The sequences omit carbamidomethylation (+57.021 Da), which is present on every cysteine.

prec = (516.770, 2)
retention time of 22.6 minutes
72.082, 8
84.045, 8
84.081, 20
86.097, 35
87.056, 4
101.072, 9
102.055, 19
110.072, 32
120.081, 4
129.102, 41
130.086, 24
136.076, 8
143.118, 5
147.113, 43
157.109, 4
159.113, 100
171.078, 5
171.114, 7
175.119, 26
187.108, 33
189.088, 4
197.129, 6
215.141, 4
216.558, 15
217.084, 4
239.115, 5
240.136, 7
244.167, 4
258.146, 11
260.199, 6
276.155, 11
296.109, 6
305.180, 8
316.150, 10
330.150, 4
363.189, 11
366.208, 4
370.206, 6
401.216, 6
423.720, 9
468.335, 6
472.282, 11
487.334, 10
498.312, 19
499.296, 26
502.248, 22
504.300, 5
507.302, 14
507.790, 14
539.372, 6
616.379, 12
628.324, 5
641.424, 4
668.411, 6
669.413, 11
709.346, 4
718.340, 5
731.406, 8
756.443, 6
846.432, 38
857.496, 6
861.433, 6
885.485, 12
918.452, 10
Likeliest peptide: SVDDEALRK
Confidence: confident, 99%
Could also be: nothing close
PTMs: none; Formula: C42H73N13O17; From protein: Myotubularin-related protein 9 (Mtmr9, Q9Z2D0); Neutral mass: 1031.525 Da; Residues whose order the peaks leave open: S1-V2, A6-R8
Peak annotations:
72.082, 8 = imm. V
84.045, 8 = imm. E-H2O
84.081, 20 = imm. K-NH3
86.097, 35 = imm. L/I
87.056, 4 = none
101.072, 9 = none
102.055, 19 = imm. E
110.072, 32 = none
120.081, 4 = none
129.102, 41 = y1-H2O
130.086, 24 = y1-NH3
136.076, 8 = none
143.118, 5 = none
147.113, 43 = y1
157.109, 4 = none
159.113, 100 = a2
171.078, 5 = none
171.114, 7 = none
175.119, 26 = none
187.108, 33 = b2
189.088, 4 = none
197.129, 6 = none
215.141, 4 = none
216.558, 15 = none
217.084, 4 = none
239.115, 5 = none
240.136, 7 = none
244.167, 4 = none
258.146, 11 = none
260.199, 6 = none
276.155, 11 = none
296.109, 6 = none
305.180, 8 = none
316.150, 10 = none
330.150, 4 = none
363.189, 11 = none
366.208, 4 = y6++
370.206, 6 = none
401.216, 6 = none
423.720, 9 = y7++
468.335, 6 = none
472.282, 11 = none
487.334, 10 = y4
498.312, 19 = none
499.296, 26 = none
502.248, 22 = none
504.300, 5 = none
507.302, 14 = none
507.790, 14 = none
539.372, 6 = none
616.379, 12 = y5
628.324, 5 = none
641.424, 4 = none
668.411, 6 = none
669.413, 11 = none
709.346, 4 = none
718.340, 5 = none
731.406, 8 = y6
756.443, 6 = none
846.432, 38 = y7
857.496, 6 = none
861.433, 6 = none
885.485, 12 = none
918.452, 10 = none

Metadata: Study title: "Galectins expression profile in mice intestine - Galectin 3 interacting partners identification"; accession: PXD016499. Sampled organism(s): Mus musculus. Sample conditions: strain: C57BL/6; material: jejunum enterocytes. The protease used was trypsin. Ion dissociation was performed by HCD.